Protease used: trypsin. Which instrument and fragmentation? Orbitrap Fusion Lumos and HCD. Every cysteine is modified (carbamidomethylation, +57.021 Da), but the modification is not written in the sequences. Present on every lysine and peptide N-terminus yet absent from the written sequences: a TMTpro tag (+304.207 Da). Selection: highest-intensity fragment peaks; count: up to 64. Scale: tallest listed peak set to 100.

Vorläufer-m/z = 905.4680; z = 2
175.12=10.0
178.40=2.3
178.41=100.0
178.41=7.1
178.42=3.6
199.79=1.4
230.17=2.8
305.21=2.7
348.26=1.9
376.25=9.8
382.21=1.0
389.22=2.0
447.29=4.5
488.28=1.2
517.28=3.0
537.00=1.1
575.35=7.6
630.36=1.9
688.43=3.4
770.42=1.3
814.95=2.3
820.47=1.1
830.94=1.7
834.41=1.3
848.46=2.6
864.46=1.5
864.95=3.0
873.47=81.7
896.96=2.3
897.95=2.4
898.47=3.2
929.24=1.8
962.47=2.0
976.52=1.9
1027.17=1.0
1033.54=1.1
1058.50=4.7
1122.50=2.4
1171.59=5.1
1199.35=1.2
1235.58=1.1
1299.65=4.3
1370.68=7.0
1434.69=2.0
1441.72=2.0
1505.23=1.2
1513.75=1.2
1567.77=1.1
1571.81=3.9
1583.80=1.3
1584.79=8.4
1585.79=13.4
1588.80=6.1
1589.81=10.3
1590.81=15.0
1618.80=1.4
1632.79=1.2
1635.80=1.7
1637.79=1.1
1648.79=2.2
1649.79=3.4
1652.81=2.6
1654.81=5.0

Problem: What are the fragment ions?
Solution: 175.12 is y1; 389.22 is y3; 488.28 is y4; 630.36 is y6; 834.41 is y8; 962.47 is y10; 1122.50 is y11; 1235.58 is y12; 1434.69 is y14; 376.25 is b1; 447.29 is b2; 575.35 is b3; 688.43 is b4; 848.46 is b5; 976.52 is b7; 1033.54 is b8; 1635.80 is b14; 770.42 is y8-CH4SO; 898.47 is y10-CH4SO; 1058.50 is y11-CH4SO; 1171.59 is y12-CH4SO; 1299.65 is y13-CH4SO; 1370.68 is y14-CH4SO; 1571.81 is b14-CH4SO; 1618.80 is b14-NH3; 348.26 is a1; 820.47 is a5; 873.47 is parent-CH4SO++; 896.96 is parent-NH3++; 305.21 is whole tag

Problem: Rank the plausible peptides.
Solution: AAQLCGAGM(ox)AAVVDR (confidence 0.99)

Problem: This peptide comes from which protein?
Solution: Hexokinase-2 (HK2, P52789), residues 830 to 844.

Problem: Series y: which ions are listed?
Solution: y1, y3, y4, y6, y8, y10, y11, y12 and y14.

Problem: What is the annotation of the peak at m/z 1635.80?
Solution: Ion: b14. m/z: 1635.80. Corresponds to the first 14 residues (AAQLCGAGMAAVVD), charge 1+.